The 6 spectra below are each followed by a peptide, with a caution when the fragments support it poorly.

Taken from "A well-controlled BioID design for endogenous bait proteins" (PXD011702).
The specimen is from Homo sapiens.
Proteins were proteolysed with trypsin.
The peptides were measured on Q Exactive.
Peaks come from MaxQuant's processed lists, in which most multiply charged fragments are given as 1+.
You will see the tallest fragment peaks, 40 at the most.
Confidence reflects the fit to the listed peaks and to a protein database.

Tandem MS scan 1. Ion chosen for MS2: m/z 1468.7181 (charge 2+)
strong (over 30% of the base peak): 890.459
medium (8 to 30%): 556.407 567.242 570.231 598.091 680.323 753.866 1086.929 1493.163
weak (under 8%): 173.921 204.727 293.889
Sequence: LLEETQLDMNEFDNLLQPIIDTCTK, 0.60
Marked peaks: 567.242 = y5, 680.323 = y6, 890.459 = y8

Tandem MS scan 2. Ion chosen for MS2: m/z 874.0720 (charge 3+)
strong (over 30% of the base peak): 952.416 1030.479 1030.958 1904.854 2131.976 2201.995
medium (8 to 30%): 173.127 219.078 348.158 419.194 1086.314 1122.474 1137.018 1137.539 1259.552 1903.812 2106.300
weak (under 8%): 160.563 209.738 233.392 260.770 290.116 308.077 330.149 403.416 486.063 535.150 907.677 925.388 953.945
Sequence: SIM[+15.9949]AAAGVPVVEGYHGEDQSDQCLK, 0.90
Marked peaks: 1122.474 = y10, 1259.552 = y11, 1903.812 = y17, 952.416 = y17²⁺, 1030.479 = y19²⁺, 2201.995 = y21, 1137.018 = y22²⁺, 348.158 = b3, 419.194 = b4, 330.149 = b3-H2O, 173.127 = a2, 219.078 = int M[+15.9949]A, 290.116 = int M[+15.9949]AA

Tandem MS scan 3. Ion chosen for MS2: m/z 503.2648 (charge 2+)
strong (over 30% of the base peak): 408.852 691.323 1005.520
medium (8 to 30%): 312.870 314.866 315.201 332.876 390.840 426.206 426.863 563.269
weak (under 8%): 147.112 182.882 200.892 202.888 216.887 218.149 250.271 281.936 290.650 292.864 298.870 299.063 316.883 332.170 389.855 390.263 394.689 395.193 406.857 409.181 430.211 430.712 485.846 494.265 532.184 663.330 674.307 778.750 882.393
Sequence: RGPDHQPAK, 0.99
Marked peaks: 147.112 = y1, 218.149 = y2, 315.201 = y3, 426.206 = b4, 563.269 = b5, 691.323 = b6, 394.689 = b7²⁺, 430.211 = b8²⁺, 409.181 = b4-NH3, 663.330 = a6, 1005.520 = parent

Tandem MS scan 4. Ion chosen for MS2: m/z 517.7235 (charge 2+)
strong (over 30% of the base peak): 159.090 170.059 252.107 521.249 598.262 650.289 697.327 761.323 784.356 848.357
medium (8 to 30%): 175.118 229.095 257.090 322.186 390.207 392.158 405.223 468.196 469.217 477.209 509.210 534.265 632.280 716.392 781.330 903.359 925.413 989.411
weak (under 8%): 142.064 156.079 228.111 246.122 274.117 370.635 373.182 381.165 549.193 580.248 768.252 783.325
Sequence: WSYEM[+15.9949]FR, 0.99
Marked peaks: 175.118 = y1, 322.186 = y2, 469.217 = y3, 598.262 = y4, 761.323 = y5, 381.165 = y5²⁺, 848.357 = y6, 274.117 = b2, 405.223 = y3-CH4SO, 534.265 = y4-CH4SO, 580.248 = y4-H2O, 697.327 = y5-CH4SO, 784.356 = y6-CH4SO, 246.122 = a2, 509.210 = parent-NH3²⁺, 159.090 = imm. W

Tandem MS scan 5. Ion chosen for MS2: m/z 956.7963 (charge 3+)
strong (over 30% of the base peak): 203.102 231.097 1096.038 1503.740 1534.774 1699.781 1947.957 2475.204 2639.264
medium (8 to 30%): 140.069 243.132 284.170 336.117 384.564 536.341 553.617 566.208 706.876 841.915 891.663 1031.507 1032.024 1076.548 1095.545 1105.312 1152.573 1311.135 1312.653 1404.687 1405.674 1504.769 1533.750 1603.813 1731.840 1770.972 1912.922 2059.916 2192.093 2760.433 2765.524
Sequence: TEYGDLELCIEVVDNVQDAIDHIHK, 0.90
Marked peaks: 284.170 = y2, 1076.548 = y9, 1404.687 = y12, 1503.740 = y13, 1731.840 = y15, 1947.957 = y17, 1095.545 = y19²⁺, 2475.204 = y22, 231.097 = b2, 566.208 = b5, 1311.135 = y23-NH3²⁺, 203.102 = a2, 243.132 = int LE, 336.117 = int YGD

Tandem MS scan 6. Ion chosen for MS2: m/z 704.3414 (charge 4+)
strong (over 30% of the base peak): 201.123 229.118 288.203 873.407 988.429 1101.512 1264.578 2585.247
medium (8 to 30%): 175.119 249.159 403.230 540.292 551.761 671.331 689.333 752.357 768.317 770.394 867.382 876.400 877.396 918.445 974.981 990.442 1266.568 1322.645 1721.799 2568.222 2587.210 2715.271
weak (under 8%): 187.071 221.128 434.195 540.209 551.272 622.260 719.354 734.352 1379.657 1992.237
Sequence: VEESGEHVILGTGELYLDCVMHDLR, 0.99
Marked peaks: 175.119 = y1, 288.203 = y2, 403.230 = y3, 540.292 = y4, 671.331 = y5, 770.394 = y6, 873.407 = y7, 988.429 = y8, 1101.512 = y9, 551.272 = y9²⁺, 1264.578 = y10, 689.333 = y11²⁺, 1721.799 = y15, 2715.271 = y24, 229.118 = b2, 768.317 = b7, 867.382 = b8, 434.195 = b8²⁺, 719.354 = b14²⁺, 2568.222 = y23-H2O, 201.123 = a2, 187.071 = int GE